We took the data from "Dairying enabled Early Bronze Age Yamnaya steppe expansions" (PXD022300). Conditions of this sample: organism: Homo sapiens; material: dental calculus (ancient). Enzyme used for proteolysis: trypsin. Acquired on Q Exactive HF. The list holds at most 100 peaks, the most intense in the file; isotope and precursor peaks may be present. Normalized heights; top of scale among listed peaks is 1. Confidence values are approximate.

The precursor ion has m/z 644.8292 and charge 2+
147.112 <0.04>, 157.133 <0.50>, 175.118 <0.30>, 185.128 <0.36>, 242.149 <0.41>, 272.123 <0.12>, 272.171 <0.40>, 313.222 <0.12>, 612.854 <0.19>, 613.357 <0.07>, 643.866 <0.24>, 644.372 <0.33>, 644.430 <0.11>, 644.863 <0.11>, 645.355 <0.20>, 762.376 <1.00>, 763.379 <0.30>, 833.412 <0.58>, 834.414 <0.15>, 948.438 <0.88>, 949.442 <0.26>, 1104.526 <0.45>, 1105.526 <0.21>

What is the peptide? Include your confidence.
ALGVDAPTYEPR
Certainty: 0.99
Other contenders: -

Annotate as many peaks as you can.
762.376 y6; 948.438 y8; 833.412 y7; 157.133 a2; 1104.526 y10; 242.149 b3; 272.171 y2; 185.128 b2; 763.379 y6 iso1; 175.118 y1; 949.442 y8 iso1; 1105.526 y10 iso1; 834.414 y7 iso1; 272.123 internal GVD

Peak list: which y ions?
y1, y2, y6, y7, y8 and y10.

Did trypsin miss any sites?
No site was missed.

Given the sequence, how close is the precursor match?
Error in ppm: -1.6 (calculated m/z 644.8302).

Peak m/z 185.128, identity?
The signal at m/z 185.128 corresponds to b2, namely the first 2 residues (AL), charge 1+.